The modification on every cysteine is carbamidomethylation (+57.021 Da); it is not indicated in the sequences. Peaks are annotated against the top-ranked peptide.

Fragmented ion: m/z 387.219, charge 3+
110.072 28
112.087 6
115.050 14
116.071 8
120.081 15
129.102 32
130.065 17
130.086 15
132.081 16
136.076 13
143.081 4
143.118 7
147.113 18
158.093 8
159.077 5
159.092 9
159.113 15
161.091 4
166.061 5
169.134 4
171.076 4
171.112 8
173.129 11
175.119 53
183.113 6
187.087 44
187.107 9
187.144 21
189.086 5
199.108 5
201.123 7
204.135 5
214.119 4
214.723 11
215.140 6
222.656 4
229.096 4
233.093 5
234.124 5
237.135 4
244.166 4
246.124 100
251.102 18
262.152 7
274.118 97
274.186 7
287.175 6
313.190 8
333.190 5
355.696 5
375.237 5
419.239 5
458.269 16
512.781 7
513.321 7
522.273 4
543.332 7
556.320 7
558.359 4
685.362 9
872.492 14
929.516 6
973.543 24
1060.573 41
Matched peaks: 112.087 = imm(R-NH3), 158.093 = y1-NH3+, 159.113 = a2+, 175.119 = y1+, 187.107 = b2+, 222.656 = y3++, 287.175 = y4++, 522.273 = y9-NH3++, 556.320 = y4-NH3+, 685.362 = y5-NH3+, 872.492 = y7+, 973.543 = y8+, 1060.573 = y9+
Interpretation: VSTGLEELRR
Posterior probability: 99%
Modifications: none
Chemical formula: C48H86N16O17
Share of listed intensity explained: 23%
Bonds covered: 6 of 9
Protein: Testis-specific serine kinase substrate (Tsks, O54887)
Protein positions: 316-325
Organism: Mus musculus
Order not shown by the fragments: G4-E6, L8-R9

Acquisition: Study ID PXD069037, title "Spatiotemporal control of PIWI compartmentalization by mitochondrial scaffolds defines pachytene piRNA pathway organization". The biological source of the sample is Mus musculus. Testis lysates immunoprecipitated with anti-ASZ1 or rabbit IgG on Protein A agarose; SDS elution, SP3 trypsin digestion; C18 PepMap 35-min gradient; Q Exactive HF-X, top-10 HCD DDA. For digestion, trypsin was used. Fragment m/z values are singly charged equivalents where a charge could be assigned, and as recorded otherwise.